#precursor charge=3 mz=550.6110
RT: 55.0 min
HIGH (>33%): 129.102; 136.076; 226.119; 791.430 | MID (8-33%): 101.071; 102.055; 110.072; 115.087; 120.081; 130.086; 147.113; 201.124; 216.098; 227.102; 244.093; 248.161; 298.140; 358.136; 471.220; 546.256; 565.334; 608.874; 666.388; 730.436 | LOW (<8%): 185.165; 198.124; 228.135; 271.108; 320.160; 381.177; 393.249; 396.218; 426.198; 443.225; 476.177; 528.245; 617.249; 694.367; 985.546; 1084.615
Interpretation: NEGGLYPQPEATFVK - confident
Mods: none; Intensity explained: 63%; Bonds covered: 7 of 14; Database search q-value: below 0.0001; Protein: FACT complex subunit spt16 (dre4, Q8IRG6); Protein positions: 588-602; Protein's organism: Drosophila melanogaster; Precursor neutral mass: 1648.811 Da; Order not fixed by the main ion series: N1-E2, Y6-Q8, P9-E10, A11-T12, F13-V14
Peak identities:
ion	m/z
immonium Q	101.07
immonium E	102.06
immonium F	120.08
y1-H2O	129.10
y1-NH3	130.09
immonium Y	136.08
y1	147.11
a2	216.10
internal GGL	228.14
b2	244.09
internal PEA	298.14
internal ATF	320.16
b4	358.14
y3	393.25
y7²⁺	396.22
internal QPEA	426.20
a5	443.23
b5	471.22
internal PEATF	546.26
y5	565.33
y7	791.43

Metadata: The sample under study is from Drosophila melanogaster. Digestion: trypsin. Tandem mass spectra were obtained on Q Exactive by means of HCD fragmentation.